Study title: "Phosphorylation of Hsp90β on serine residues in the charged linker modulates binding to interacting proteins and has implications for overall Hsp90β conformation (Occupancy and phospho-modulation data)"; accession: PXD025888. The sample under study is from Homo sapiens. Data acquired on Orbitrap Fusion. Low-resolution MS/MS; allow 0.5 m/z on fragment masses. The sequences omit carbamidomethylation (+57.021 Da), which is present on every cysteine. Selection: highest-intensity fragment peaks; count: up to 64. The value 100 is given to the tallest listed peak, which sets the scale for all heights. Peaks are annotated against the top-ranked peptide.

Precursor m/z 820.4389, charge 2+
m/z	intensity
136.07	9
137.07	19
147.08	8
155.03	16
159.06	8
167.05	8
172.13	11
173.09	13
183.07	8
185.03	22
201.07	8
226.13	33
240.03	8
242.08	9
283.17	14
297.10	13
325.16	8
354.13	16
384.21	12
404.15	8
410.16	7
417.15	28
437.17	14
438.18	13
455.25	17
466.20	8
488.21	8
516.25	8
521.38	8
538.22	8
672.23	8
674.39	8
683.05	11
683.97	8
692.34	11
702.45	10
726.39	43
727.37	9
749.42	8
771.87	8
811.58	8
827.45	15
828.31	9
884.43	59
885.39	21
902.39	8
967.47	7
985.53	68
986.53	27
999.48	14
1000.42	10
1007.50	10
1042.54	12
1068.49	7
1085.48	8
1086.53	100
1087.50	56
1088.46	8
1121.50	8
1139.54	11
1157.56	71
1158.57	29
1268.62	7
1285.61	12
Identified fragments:
1086.53  y10
1157.56  y11
985.53  y9
884.43  y8
1087.50  y10 iso1
726.39  y6
1158.57  y11 iso1
417.15  y3
986.53  y9 iso1
185.03  y1
885.39  y8 iso1
455.25  a5
827.45  y7
173.09  a2
1285.61  y12
1139.54  y11-H2O
727.37  y6 iso1
828.31  y7 iso1
466.20  b5-NH3
811.58  parent-H2O++
201.07  b2
240.03  b3-H2O
516.25  y4
183.07  b2-H2O
167.05  y1-H2O
1068.49  y10-H2O
1268.62  y12-NH3
967.47  y9-H2O
Peptide call: VTGPQATTGTPLVTMR[+10.0083] (99%)
Modified residues: a heavy SILAC label on R16
Theoretical neutral mass: 1638.8639 Da
Intensity explained: 64%
Taxon: Homo sapiens
Observed mass: 1638.863 Da
Residues the ladder does not order: V1-T2, G3-P4, P11-L12, T14-M15